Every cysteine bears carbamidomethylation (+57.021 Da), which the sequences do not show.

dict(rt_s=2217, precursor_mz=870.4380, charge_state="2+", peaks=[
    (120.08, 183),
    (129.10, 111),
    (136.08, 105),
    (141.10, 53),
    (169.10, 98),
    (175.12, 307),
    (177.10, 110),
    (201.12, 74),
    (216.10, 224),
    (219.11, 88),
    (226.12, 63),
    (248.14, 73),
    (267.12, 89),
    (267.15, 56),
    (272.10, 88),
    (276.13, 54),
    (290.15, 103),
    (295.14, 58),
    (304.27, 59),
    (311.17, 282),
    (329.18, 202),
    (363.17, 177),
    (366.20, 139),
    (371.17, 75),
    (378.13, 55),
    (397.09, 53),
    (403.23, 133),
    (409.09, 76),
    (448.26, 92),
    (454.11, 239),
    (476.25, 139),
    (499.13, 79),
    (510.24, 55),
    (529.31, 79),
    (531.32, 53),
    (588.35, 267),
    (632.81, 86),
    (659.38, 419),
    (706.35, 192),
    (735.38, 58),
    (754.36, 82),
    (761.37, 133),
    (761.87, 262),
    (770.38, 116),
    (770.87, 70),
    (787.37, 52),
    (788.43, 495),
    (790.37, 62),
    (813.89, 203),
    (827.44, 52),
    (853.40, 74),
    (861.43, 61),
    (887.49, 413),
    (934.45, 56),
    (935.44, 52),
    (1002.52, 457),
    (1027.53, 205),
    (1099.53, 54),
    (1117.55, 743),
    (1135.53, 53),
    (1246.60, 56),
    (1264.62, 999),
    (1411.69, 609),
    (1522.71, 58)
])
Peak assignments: y1 = 175.12, y2 = 290.15, y3 = 403.23, y4 = 531.32, y5 = 588.35, y6 = 659.38, y7 = 788.43, y8 = 887.49, y9 = 1002.52, y10 = 1117.55, y11 = 1264.62, y11++ = 632.81, y12 = 1411.69, y12++ = 706.35, y13++ = 770.38, y14++ = 813.89, b2 = 201.12, b3 = 329.18, b4 = 476.25, y10-H2O = 1099.53, y11-H2O = 1246.60, y13-NH3 = 1522.71, y13-H2O++ = 761.37, y13-NH3++ = 761.87, b3-H2O = 311.17, prec-H2O++ = 861.43, SQ internal = 216.10, QF-CO internal = 248.14, FF-CO internal = 267.15, QF internal = 276.13, FF internal = 295.14, SQF internal = 363.17, FDD internal = 378.13, SQFF internal = 510.24, immonium F = 120.08
Shortlist:
#1 ISQFFDDVEAGKIDR [secure, 99%]
Molecular formula: C77H118N20O26
Calculated mass: 1738.8526 Da
Precursor mass error: +5.1 ppm
Protein's organism: Toxoplasma gondii
Measured neutral mass: 1738.861 Da
Order not fixed by the main ion series: none

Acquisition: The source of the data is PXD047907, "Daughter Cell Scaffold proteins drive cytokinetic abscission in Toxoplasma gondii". The sample derives from Toxoplasma gondii GT1. Sample details: material: tachyzoites. Proteins were subjected to digestion with trypsin. Note that the instrument was Q Exactive.